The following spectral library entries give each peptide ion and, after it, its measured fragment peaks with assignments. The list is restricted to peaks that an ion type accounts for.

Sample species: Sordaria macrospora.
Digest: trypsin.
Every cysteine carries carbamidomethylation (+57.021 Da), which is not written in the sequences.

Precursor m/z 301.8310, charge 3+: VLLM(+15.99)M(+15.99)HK
72.0812 999 imm(V)
84.0813 108 imm(K-NH3)
86.0968 887 imm(L/I)
101.1080 11 imm(K)
110.0715 22 imm(H)
129.1024 30 y1-H2O
130.0865 24 y1-NH3
147.1127 55 y1
185.1644 167 a2
199.1801 276 internal LL-CO
213.1591 23 b2
227.1758 40 internal LL
266.1589 22 y2-H2O
284.1713 67 y2
314.1672 78 y5-CH4SO²⁺
346.1667 41 y5²⁺
367.2073 19 y3-CH4SO
370.7092 27 y6-CH4SO²⁺
402.7055 21 y6²⁺
431.2051 36 y3
514.2440 278 y4-CH4SO
578.2438 118 y4
691.3244 31 y5
Match probability: 99%

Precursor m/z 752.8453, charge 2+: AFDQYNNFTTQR
120.0812 492 imm(F)
136.0757 77 imm(Y)
175.1189 189 y1
191.1180 644 a2
216.0973 32 internal DQ-CO
219.1130 390 b2
235.1080 25 internal FD-CO
244.0928 237 internal DQ
263.1034 117 internal FD
286.1519 37 y2-NH3
303.1781 118 y2
334.1409 189 b3
387.1985 26 y3-NH3
391.1588 68 internal FDQ
404.2254 272 y3
407.1547 55 internal DQY
462.1978 66 b4
505.2734 406 y4
577.2733 39 y9-H2O²⁺
597.2672 24 a5
625.2640 57 b5
652.3405 326 y5
749.3586 55 y6-NH3
766.3857 387 y6
862.4175 19 y7-H2O
863.4027 148 y7-NH3
880.4307 999 y7
1025.4805 25 y8-H2O
1026.4735 124 y8-NH3
1043.4911 960 y8
1154.5208 125 y9-NH3
1171.5533 218 y9
1269.5479 101 y10-NH3
1286.5762 402 y10
Match probability: 99%

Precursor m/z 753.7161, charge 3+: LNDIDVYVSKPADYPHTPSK
187.1072 45 internal VS
200.1396 65 a2
201.1236 75 internal DI-CO
211.1070 129 b2-NH3
215.1023 51 internal DV
216.1341 284 y2-H2O
228.1340 248 b2
229.1161 56 internal DI
230.0764 87 internal ND
234.1446 49 y2
235.1179 36 internal PH
263.1392 68 internal VY
326.1351 64 b3-NH3
331.1967 370 y3
343.1604 481 b3
344.1458 123 internal DID
378.1655 191 internal DVY
432.2430 92 y4
443.2126 79 internal DIDV
458.1864 64 internal NDID
477.2340 90 internal DVYV
556.7689 43 y10²⁺
569.3060 33 y5
666.3546 241 y6
811.4069 32 y7-H2O
829.4172 228 y7
944.4430 43 y8
997.4657 39 y9-H2O
1094.5211 189 y10-H2O
1112.5332 999 y10
1240.6292 50 y11
1327.6569 298 y12
1589.8064 34 y14
Match probability: 99%

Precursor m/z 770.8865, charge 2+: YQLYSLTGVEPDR
136.0756 721 imm(Y)
175.1189 159 y1
214.1542 14 internal QL-CO
242.1487 31 internal QL
249.1584 42 internal LY-CO
264.1336 41 a2
275.1023 201 b2-NH3
277.1542 27 internal LY
292.1287 999 b2
346.1755 42 internal LYS-H2O
364.1860 37 internal LYS
370.1727 61 y3-NH3
377.2173 14 a3
387.1989 253 y3
388.1854 33 b3-NH3
405.2127 293 b3
516.2408 133 y4
540.2793 19 a4
568.2753 13 b4
615.3068 49 y5
672.3300 365 y6
773.3787 488 y7
886.4597 250 y8
955.4752 47 y9-H2O
973.4935 807 y9
1118.5403 36 y10-H2O
1136.5574 935 y10
1231.6199 60 y11-H2O
1249.6418 970 y11
1360.6682 52 y12-NH3
Match probability: 99%

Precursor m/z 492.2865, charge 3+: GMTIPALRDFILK
104.0513 18 imm(M)
129.1023 85 y1-H2O
130.0862 72 y1-NH3
147.1129 121 y1
161.0742 198 a2
169.0970 10 internal PA
187.1440 262 y3²⁺
189.0688 80 b2
197.1283 17 internal TI-H2O
215.1385 36 internal TI
242.1858 14 y2-H2O
260.1967 80 y2
272.1065 45 b3-H2O
290.1168 37 b3
385.1907 18 b4-H2O
520.3469 23 y4
528.3134 14 y9-NH3²⁺
553.3121 33 internal PALRD
593.3705 34 y10²⁺
643.8945 52 y11²⁺
700.3768 75 internal PALRDF
904.5574 18 y7
975.5996 31 y8
1055.6223 21 y9-NH3
1072.6562 999 y9
Match probability: 99%

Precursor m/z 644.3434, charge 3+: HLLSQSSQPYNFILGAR
136.0733 33 imm(Y)
175.1190 47 y1
198.0871 24 internal SQ-H2O
199.1800 11 internal LL-CO
216.0978 46 internal SQ
223.1560 42 a2
227.1750 20 internal LL
233.1284 136 internal PY-CO
251.1501 131 b2
261.1239 50 internal PY
281.1600 36 b5-H2O²⁺
286.1487 13 y3-NH3
303.1772 85 y3
324.6769 27 b6-H2O²⁺
346.2234 58 b3-H2O
364.2340 70 b3
368.1919 26 b7-H2O²⁺
375.1639 60 internal PYN
416.2625 136 y4
433.2558 60 b4-H2O
451.2666 52 b4
517.2800 12 y9-NH3²⁺
522.2318 44 internal PYNF
525.7875 54 y9²⁺
529.3478 124 y5
561.3165 55 b5-H2O
579.3265 117 b5
648.3453 92 b6-H2O
649.3333 12 b6-NH3
666.3592 70 b6
676.4132 171 y6
735.3790 80 b7-H2O
753.3829 38 b7
790.4567 389 y7
853.4493 13 a8
863.4395 81 b8-H2O
864.4291 15 b8-NH3
881.4486 165 b8
953.5187 175 y8
1033.5471 47 y9-NH3
1050.5742 999 y9
1161.6056 29 y10-NH3
1178.6221 29 y10
Match probability: 99%